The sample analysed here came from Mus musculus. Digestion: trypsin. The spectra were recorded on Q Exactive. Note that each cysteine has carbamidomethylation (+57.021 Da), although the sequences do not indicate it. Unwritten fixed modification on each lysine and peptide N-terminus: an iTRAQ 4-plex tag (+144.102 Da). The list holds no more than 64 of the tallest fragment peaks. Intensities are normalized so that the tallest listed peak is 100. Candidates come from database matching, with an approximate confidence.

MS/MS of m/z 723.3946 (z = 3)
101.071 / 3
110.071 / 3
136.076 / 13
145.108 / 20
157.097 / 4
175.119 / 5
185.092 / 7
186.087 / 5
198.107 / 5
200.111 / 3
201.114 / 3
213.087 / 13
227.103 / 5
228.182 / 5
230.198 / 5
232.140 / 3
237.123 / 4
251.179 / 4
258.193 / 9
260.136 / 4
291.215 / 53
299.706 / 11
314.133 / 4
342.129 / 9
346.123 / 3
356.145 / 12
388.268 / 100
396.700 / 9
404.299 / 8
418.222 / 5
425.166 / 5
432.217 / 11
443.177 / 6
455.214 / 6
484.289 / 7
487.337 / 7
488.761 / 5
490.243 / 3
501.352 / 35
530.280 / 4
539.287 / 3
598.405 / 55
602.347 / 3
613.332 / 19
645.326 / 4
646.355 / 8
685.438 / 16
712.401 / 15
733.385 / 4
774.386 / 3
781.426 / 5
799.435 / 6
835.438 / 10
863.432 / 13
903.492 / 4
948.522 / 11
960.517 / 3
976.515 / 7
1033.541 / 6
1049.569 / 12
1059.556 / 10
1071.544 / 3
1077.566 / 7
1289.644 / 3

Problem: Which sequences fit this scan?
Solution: LPEEVSSGQQGNLSPPLK
Match probability: 0.99

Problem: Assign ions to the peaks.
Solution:
ion	m/z
immonium Q	101.071
intact tag	145.108
a1	230.198
y3(2+)	251.179
b1	258.193
y1	291.215
y4(2+)	299.706
int PEE	356.145
y2	404.299
int PEEV	455.214
b3	484.289
y3	501.352
y4	598.405
b4	613.332
y5	685.438
b5	712.401
b6-H2O	781.426
b6	799.435
b9	1071.544

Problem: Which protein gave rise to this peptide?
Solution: Leucine rich repeat containing 37A (Lrrc37a, B1AWG4), residues 884 to 901.

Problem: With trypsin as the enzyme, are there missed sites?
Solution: None.